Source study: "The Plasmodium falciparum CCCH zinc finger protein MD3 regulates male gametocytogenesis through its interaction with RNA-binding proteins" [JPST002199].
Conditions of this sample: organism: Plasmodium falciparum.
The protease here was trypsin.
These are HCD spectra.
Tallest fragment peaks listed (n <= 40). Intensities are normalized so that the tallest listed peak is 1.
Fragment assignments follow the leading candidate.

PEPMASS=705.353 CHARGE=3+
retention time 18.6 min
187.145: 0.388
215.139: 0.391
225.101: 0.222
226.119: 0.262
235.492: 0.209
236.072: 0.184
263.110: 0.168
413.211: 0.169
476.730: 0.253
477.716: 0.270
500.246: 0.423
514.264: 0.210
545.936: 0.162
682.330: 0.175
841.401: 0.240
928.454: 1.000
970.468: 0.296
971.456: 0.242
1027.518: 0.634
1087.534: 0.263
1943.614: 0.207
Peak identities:
y3+ +HEK 413.211
y4+ +S 500.246
y7+ +NNI 841.401
y8+ +S 928.454
y9+ +V 1027.518
y9++ 514.264
b10+ 1087.534
b2-H2O+ 226.119
b9-H2O+ 970.468
b9-NH3+ 971.456
Top hit: DKINNSNTTVVSNNISHEK
Confidence: 0.90
Modifications: none | Theoretical neutral mass: 2113.0400 Da | Measured neutral mass: 2113.037 Da | Order taken from the database: D1-V10, N13-I15, H17-K19